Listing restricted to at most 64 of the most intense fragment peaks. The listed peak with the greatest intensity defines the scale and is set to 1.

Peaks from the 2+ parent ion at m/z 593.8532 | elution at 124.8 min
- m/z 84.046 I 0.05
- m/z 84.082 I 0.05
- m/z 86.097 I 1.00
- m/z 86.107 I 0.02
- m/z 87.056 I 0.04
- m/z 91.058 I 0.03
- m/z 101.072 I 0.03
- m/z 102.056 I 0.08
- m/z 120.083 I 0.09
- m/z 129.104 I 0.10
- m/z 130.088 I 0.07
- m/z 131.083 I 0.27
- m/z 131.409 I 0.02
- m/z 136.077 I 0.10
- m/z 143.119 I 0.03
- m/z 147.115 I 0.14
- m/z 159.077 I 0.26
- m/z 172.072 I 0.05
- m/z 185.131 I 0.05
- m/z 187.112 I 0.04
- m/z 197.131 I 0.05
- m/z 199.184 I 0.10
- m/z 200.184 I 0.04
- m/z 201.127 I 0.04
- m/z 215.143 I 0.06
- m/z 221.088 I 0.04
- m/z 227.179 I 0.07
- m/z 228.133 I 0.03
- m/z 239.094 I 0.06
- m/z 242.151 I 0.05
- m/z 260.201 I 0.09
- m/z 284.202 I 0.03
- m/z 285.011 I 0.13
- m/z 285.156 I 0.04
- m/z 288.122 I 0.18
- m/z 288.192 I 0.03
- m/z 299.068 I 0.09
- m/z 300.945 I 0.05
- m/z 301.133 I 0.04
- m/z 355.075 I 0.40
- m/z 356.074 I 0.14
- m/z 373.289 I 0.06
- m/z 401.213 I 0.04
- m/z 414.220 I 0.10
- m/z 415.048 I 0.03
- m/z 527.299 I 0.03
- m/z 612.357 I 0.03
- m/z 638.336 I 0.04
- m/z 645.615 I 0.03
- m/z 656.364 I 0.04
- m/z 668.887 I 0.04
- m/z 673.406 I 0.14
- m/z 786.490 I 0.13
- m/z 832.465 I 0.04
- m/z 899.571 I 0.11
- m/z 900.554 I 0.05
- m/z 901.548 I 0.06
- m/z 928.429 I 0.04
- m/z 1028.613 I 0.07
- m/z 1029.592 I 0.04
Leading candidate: SAELLNWILK
Estimated probability: 0.99
Modifications: none
Elemental formula: C56H91N13O15
Calculated monoisotopic mass: 1185.6758 Da
Error: +13.5 ppm
Intensity explained: 55%
Cleavages seen: 6 of 9
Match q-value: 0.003
Protein: Utrophin (UTRN, P46939)
Protein positions: 696-705
Cleavage: one end was not made by the enzyme
Order not fixed by the main ion series: S1-A2, N6-I8
Peak labels:
immonium E-H2O 84.046
immonium K-NH3 84.082
immonium L/I 86.097
immonium N 87.056
immonium E 102.056
y1-H2O 129.104
y1-NH3 130.088
a2 131.083
y1 147.115
b2 159.077
int. LL 227.179
int. LN 228.133
y2 260.201
b3 288.122
int. NW 301.133
int. LLNW 527.299
y5-NH3 656.364
y5 673.406
y6 786.490
y7 899.571
y8 1028.613

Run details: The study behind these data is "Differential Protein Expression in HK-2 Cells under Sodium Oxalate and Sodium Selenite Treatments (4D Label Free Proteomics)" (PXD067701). Sampled organism(s): Homo sapiens. The sample: strain: HK-2; material: cells. Digestion protease: trypsin. Note that the data were acquired on Q Exactive with HCD fragmentation.